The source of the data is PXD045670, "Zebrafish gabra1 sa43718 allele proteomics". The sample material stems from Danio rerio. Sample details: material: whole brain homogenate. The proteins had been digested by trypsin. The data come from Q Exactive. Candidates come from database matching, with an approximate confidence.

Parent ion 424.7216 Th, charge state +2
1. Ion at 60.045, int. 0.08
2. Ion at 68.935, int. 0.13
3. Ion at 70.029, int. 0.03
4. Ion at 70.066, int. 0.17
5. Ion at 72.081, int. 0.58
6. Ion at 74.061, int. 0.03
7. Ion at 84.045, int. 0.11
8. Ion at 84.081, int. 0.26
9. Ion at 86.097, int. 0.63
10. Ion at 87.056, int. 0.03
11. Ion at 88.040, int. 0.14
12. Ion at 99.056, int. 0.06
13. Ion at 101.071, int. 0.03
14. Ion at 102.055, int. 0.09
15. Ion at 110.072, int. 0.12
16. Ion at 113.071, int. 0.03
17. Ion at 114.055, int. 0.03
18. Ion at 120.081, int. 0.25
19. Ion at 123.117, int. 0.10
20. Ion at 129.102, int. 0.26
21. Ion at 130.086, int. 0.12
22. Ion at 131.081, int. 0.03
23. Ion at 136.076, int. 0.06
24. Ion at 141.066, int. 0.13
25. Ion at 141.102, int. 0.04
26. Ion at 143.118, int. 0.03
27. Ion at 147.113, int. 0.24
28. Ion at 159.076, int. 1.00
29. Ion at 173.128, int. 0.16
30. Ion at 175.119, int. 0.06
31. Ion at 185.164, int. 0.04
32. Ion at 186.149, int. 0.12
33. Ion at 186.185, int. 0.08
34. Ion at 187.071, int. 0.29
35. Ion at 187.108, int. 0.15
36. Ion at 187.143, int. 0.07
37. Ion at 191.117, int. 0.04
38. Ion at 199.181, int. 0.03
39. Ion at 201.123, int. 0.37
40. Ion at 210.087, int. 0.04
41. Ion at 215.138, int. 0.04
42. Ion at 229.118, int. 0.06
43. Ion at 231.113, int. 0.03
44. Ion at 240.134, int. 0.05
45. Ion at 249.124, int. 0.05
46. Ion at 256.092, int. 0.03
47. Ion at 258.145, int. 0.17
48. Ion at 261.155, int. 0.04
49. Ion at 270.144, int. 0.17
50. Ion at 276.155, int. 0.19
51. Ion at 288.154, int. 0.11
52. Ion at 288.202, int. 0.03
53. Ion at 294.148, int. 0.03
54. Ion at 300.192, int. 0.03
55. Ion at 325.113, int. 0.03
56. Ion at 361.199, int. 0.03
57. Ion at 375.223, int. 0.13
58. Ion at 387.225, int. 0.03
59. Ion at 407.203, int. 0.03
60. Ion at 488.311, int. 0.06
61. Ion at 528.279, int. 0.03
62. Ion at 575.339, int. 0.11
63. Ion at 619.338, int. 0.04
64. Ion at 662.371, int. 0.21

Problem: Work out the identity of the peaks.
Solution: 147.11 -> y1+, 276.16 -> y2+, 375.22 -> y3+, 488.31 -> y4+, 575.34 -> y5+, 662.37 -> y6+, 187.07 -> b2+, 129.10 -> y1-H2O+, 130.09 -> y1-NH3+, 258.15 -> y2-H2O+, 256.09 -> b3-H2O+, 88.04 -> a1+, 159.08 -> a2+, 173.13 -> internal SL-CO, 201.12 -> internal SL, 229.12 -> internal VE, 270.14 -> internal SSL-H2O, 288.15 -> internal SSL, 300.19 -> internal SLV, 387.23 -> internal SSLV, 60.05 -> immonium S, 72.08 -> immonium V, 84.05 -> immonium E-H2O, 84.08 -> immonium K-NH3, 86.10 -> immonium L/I, 102.06 -> immonium E

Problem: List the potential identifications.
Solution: DASSLVEK
Assignment confidence: confident
Also possible: none in contention

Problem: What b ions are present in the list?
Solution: b2.

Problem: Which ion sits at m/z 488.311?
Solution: It is y4+ at m/z 488.311: the last 4 residues (LVEK), charge 1+.

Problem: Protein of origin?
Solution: Cfl1 protein (cfl1l, Q7ZWD8), residues 141 to 148.